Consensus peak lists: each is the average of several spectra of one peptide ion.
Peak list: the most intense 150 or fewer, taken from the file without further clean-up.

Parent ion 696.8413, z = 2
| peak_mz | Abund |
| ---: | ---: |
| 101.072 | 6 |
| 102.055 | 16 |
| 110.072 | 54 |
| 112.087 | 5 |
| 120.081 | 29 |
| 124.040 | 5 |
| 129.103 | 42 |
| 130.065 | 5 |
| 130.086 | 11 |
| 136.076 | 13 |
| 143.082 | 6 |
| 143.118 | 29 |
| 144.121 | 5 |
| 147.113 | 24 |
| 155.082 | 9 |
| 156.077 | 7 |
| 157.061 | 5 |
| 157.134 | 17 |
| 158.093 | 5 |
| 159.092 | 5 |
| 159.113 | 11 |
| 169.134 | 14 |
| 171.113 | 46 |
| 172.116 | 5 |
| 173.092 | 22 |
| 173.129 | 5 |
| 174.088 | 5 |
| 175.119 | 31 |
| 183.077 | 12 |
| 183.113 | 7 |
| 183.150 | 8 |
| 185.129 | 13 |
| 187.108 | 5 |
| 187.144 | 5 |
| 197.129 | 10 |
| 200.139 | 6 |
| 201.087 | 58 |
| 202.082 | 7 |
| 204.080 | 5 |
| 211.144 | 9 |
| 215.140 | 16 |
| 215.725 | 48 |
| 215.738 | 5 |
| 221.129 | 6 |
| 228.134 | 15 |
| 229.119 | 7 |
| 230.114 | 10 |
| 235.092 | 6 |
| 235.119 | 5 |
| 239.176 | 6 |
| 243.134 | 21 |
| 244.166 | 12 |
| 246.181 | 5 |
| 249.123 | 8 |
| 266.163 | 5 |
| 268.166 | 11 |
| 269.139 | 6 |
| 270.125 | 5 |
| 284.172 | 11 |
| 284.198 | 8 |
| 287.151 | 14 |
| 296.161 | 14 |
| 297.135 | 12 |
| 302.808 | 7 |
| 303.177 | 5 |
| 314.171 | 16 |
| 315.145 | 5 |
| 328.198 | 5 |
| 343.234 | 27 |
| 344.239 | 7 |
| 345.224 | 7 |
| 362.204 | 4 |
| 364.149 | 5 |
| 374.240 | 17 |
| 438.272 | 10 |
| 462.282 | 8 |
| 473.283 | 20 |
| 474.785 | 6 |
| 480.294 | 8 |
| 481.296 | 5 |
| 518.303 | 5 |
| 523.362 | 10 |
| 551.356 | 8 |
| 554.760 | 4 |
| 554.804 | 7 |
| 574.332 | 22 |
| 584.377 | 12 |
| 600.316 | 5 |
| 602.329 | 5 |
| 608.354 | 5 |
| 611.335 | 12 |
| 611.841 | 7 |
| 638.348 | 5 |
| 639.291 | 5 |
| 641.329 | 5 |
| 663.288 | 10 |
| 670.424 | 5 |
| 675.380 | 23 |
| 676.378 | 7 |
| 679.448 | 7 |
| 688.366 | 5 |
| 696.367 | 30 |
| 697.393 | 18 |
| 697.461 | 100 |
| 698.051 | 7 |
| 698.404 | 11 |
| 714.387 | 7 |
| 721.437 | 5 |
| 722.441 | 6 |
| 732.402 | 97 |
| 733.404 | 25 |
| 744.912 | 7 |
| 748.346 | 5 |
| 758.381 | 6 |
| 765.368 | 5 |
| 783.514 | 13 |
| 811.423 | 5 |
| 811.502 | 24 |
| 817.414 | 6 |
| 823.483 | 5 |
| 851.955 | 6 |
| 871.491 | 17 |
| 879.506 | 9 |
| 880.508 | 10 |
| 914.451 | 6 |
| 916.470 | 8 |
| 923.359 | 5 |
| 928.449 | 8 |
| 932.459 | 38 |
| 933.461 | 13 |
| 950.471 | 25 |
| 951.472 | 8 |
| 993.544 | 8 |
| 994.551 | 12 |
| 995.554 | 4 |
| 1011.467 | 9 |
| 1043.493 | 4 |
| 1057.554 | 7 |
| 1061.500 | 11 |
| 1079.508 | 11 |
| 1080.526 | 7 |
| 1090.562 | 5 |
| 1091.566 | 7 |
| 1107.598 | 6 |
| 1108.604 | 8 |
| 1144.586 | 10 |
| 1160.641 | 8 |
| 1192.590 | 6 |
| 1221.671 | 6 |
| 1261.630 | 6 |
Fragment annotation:
175.119 → y1
345.224 → y3
473.283 → y5
574.332 → y6
675.380 → y7
732.402 → y8
950.471 → y9
1079.508 → y10
1192.590 → y11
201.087 → b2
314.171 → b3
158.093 → y1-NH3
328.198 → y3-NH3
714.387 → y8-H2O
932.459 → y9-H2O
1061.500 → y10-H2O
183.077 → b2-H2O
296.161 → b3-H2O
102.055 → a1
173.092 → a2
230.114 → int(TGA)
112.087 → immonium R-NH3
159.092 → immonium W
676.378 → y7 M+1
733.404 → y8 M+1
933.461 → y9-H2O M+1
951.472 → y9 M+1
1080.526 → y10 M+1
First choice: EALEW[Dioxidation]GTTGAGLR
Probability: 0.99
Modifications: dioxidation on W5
Matched intensity: 29%
Source protein: NADH-quinone oxidoreductase subunit C/D (nuoC, P33599)
Taxon: Escherichia coli

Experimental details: The origin of the sample is Escherichia coli. Ion dissociation was performed by HCD.